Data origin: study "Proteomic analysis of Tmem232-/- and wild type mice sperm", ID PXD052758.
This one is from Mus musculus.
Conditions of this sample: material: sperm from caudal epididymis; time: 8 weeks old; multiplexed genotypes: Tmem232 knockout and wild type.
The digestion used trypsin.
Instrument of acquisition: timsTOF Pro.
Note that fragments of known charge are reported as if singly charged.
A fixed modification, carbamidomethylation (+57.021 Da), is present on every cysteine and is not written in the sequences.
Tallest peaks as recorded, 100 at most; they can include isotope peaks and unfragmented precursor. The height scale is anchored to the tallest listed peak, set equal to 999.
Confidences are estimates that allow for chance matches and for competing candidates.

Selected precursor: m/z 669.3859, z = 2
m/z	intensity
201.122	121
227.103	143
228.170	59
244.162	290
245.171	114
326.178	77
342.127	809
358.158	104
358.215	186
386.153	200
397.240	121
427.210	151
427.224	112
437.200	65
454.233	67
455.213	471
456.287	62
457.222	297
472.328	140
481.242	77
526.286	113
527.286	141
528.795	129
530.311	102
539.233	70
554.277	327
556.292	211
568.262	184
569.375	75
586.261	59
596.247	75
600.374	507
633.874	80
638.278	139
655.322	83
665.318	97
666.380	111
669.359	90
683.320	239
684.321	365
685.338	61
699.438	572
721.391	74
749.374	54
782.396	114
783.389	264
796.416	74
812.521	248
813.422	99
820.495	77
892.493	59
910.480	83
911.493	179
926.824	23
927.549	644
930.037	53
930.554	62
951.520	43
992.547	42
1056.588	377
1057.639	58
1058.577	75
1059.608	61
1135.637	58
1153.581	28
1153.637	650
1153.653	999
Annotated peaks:
244.162 y2
600.374 y5
699.438 y6
812.521 y7
927.549 y8
1056.588 y9
528.795 y9^2
1153.653 y10
633.874 y11^2
1135.637 y10-H2O
342.127 int. PED
358.158 int. EDL
455.213 int. LPED
554.277 int. PEDLV
683.320 int. PEDLVE
Rank 1: ALPEDLVEVKPK (99%)
Formula: C61H104N14O19; Monoisotopic mass: 1336.7602 Da; Share of listed intensity explained: 49%; Bond coverage: 8 of 11; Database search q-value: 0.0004; Protein's organism: Mus musculus; Observed mass: 1336.757 Da; Specificity: one end was not made by the enzyme; Order not shown by the fragments: E8-K10, P11-K12